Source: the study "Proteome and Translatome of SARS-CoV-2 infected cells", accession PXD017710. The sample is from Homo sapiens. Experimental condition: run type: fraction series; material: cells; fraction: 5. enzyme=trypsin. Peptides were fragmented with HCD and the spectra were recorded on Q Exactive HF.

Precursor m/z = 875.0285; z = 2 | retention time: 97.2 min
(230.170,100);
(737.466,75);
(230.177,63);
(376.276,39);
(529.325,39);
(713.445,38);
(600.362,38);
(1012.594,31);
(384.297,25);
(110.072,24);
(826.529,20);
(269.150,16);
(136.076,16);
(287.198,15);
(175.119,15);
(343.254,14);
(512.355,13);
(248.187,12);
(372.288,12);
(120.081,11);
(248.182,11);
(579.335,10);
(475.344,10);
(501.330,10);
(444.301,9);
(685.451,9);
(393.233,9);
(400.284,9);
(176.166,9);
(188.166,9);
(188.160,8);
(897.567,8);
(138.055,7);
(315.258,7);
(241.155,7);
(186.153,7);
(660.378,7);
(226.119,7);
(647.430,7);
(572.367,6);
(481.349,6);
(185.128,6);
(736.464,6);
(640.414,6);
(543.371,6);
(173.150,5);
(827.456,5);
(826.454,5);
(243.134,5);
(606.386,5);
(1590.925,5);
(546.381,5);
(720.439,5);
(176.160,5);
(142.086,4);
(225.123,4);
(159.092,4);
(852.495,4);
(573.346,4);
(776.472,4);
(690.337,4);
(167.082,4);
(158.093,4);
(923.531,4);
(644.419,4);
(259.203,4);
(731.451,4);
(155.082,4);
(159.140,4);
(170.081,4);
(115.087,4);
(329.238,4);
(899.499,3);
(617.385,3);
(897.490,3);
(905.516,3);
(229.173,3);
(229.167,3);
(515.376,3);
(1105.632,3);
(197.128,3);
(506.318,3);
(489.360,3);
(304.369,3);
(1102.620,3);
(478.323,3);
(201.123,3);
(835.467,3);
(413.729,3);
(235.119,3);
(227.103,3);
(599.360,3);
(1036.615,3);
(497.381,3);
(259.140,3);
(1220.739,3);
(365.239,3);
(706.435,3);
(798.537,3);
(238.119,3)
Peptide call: (+229.16)-LTVTSLQ(+0.98)ETGLK(+229.16)
Chance of being right: 99%
Calculated mass: 1748.0337 Da
Matched intensity: 27%
Backbone bonds with an ion: 11 of 11
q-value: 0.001
Protein match: Filamin-C (FLNC, Q14315)
Protein's organism: Homo sapiens
Precursor neutral mass: 1748.042 Da
Residues the ladder does not order: none
Annotation: 230.170: intact tag; 376.276: y1; 713.445: b5-H2O; 826.529: b6-H2O; 343.254: b1; 444.301: b2; 315.258: a1; 647.430: y4; 543.371: b3; 546.381: y3; 776.472: y5; 644.419: b4; 731.451: b5; 905.516: y6; 515.376: a3; 1105.632: y8; 489.360: y2; 1102.620: b8